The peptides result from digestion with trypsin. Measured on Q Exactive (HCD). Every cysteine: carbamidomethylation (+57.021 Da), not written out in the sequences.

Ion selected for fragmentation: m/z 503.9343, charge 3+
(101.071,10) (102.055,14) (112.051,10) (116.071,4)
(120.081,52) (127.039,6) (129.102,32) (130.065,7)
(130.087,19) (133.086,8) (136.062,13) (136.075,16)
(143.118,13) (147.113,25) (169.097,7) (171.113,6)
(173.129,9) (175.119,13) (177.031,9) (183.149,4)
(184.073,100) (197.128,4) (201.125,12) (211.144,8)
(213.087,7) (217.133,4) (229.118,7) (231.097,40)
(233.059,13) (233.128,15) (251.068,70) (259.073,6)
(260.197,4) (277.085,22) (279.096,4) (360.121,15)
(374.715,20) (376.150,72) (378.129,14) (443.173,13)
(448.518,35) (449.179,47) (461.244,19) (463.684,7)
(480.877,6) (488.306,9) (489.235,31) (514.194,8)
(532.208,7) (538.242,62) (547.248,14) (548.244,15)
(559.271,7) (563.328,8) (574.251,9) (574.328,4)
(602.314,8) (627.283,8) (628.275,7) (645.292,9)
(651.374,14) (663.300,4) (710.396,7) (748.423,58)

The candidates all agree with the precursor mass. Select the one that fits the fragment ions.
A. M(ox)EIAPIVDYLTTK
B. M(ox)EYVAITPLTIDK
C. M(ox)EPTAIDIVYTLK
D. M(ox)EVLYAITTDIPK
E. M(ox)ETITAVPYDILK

E fits best.

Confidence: almost certain
Peaks accounted for:
  147.113 y1
  260.197 y2
  488.306 y4
  651.374 y5
  748.423 y6
  374.715 y6++
  277.085 b2
  378.129 b3
  663.300 b6
  129.102 y1-H2O
  130.087 y1-NH3
  213.087 b2-CH4SO
  259.073 b2-H2O
  360.121 b3-H2O
  574.251 b5-H2O
  645.292 b6-H2O
  376.150 internal PYD
  489.235 internal PYDI
  602.314 internal PYDIL
  102.055 E immonium
  136.075 Y immonium